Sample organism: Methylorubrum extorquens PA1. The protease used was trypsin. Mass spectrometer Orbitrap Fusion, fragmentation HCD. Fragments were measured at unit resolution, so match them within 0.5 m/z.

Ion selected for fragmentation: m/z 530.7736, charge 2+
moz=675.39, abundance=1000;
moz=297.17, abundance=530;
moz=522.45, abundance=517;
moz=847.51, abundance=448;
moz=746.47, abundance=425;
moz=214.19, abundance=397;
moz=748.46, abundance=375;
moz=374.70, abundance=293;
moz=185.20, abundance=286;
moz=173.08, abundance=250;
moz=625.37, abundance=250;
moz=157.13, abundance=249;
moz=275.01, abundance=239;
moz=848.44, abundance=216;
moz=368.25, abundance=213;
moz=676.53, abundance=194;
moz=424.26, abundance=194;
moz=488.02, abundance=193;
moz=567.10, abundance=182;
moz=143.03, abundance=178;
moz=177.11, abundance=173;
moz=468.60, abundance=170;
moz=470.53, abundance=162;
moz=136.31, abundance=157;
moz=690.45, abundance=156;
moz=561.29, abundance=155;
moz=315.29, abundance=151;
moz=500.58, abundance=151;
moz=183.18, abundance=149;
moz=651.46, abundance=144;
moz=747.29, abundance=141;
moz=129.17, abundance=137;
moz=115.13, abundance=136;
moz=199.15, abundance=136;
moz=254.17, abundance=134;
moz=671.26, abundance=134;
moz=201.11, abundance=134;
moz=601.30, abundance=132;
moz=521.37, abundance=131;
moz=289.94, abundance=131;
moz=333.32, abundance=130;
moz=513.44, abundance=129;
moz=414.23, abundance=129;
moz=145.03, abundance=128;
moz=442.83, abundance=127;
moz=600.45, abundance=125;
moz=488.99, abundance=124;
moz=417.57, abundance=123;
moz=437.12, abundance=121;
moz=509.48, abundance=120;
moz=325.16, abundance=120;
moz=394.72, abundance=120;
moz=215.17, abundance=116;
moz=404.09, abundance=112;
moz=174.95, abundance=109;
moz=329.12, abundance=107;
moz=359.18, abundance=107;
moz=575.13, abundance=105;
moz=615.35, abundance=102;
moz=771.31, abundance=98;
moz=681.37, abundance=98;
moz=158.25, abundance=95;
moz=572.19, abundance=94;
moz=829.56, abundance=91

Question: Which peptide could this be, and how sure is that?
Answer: (+43.01)-AVTAGGRDLTG (0.90)

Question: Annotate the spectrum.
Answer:
177.11	y(2)+ +TG
561.29	y(5)+ +RDL
675.39	y(7)+ +GG
746.47	y(8)+ +A
847.51	y(9)+ +T
424.26	y(9)++
115.13	b(1)+ +(+43.01)-A
214.19	b(2)+ +V
315.29	b(3)+ +T
297.17	b(3)-H2O+
368.25	b(4)-H2O+
676.53	y(7)+ 13C
747.29	y(8)+ 13C
848.44	y(9)+ 13C

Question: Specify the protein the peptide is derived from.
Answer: DUF2892 domain-containing protein (BK022_04130, A0A1S1P3U5), residues 67 to 77 (other genes whose proteins hold it: 1).